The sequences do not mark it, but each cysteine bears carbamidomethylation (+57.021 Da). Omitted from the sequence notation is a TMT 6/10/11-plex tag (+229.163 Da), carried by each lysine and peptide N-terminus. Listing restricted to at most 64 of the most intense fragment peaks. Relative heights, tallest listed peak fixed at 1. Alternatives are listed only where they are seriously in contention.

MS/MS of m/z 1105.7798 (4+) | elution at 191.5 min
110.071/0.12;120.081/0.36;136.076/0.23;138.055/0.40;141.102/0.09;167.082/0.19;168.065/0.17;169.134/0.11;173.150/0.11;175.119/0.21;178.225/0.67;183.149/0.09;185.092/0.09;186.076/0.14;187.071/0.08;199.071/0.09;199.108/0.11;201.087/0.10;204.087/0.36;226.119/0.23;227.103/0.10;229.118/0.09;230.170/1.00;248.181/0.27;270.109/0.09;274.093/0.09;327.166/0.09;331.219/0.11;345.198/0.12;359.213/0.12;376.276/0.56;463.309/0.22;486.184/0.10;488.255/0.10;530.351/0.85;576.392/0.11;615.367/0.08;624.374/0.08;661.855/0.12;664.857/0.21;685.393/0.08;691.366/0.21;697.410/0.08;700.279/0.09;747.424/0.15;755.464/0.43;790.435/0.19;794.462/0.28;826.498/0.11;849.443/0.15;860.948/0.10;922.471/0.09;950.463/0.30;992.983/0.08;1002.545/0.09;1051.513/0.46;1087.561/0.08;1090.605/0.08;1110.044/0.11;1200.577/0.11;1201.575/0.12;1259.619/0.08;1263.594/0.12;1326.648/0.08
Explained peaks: 376.276 -> y(1) +K | 530.351 -> y(3) +PG | 755.464 -> y(5) +PQ | 826.498 -> y(6) +A | 1090.605 -> y(8) +YT | 691.366 -> b(4) | 790.435 -> b(5) +V | 950.463 -> b(6) +C | 1051.513 -> b(7) +T | 1263.594 -> b(9) +PD | 1326.648 -> y(22)-H2O^2+ | 922.471 -> a(6) | 270.109 -> int PDG | 486.184 -> int PDGSE | 120.081 -> F immonium | 136.076 -> Y immonium | 230.170 -> cleaved tag
Shortlist:
* VTCTVCTPDGSEVDVDVVENEDGTFDIFYTAPQPGK (confidence 0.90)
Modified residues: only the fixed ones; Theoretical neutral mass: 4419.0816 Da; Precursor mass error: +1.9 ppm; Explained intensity: 43%; Bonds covered: 10 of 35; Protein: Filamin-A (Flna, Q8BTM8); Protein positions: 1684-1719; Protein's organism: Mus musculus; Precursor neutral mass: 4419.090 Da

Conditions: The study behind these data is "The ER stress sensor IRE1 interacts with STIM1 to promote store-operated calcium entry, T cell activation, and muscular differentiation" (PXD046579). The sample is from Mus musculus. The sample: strain: mouse embryonic fibroblasts; material: cells; medium: 25 mM glucose medium; extract: Fe-NTA phosphopeptide enrichment; mixed genotypes: IRE1 knockout and IRE1 knockout with IRE1-HA re-expression. Digestion of the proteins employed trypsin. Acquired on Orbitrap Fusion Lumos with HCD.